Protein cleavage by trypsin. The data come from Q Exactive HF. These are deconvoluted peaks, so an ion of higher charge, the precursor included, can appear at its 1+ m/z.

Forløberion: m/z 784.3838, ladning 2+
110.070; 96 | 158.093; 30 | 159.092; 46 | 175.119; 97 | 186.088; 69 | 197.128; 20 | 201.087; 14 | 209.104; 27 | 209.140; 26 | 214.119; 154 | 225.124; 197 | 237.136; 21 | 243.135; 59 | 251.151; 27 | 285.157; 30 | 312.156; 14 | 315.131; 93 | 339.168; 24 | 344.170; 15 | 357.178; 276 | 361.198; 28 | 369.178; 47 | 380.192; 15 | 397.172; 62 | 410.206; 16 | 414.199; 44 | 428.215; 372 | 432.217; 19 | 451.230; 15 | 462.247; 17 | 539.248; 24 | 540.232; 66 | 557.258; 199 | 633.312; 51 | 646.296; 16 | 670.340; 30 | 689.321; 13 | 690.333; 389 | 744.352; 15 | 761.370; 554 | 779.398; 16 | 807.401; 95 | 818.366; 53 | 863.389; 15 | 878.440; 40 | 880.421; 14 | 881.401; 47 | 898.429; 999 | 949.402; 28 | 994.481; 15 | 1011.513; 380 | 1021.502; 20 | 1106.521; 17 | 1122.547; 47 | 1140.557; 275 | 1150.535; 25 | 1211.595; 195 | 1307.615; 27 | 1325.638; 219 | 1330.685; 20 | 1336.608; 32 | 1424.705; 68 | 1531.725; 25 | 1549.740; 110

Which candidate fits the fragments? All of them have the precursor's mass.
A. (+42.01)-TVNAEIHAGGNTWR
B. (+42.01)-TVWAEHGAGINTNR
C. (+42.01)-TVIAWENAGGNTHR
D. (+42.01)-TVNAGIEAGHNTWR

A = (+42.01)-TVNAEIHAGGNTWR. Matched b and y ions: 20 for A, 4 for B, 4 for C and 11 for D.

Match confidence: 99%
Assignments:
y8 898.429
y7 761.370
y6 690.333
y9 1011.513
b4 428.215
b3 357.178
y10 1140.557
y12 1325.638
b5 557.258
b2-H2O 225.124
y11 1211.595
int. VN 214.119
y1 175.119
H immonium 110.070
b7 807.401
int. NAE 315.131
int. NA 186.088
y13 1424.705
b5-NH3 540.232
b2 243.135
y5 633.312
y10-H2O 1122.547
y8-NH3 881.401
W immonium 159.092
int. VNAE 414.199
b8 878.440
b6 670.340
int. VNA 285.157
y1-NH3 158.093
y2 361.198
int. HA 209.104
int. IH 251.151
y12-H2O 1307.615
b5-H2O 539.248
b3-H2O 339.168
y3 462.247
b11 1106.521
b4-H2O 410.206
y2-NH3 344.170
int. EIH 380.192
y9-NH3 994.481
int. AEIH 451.230
int. AE 201.087
y8-H2O 880.421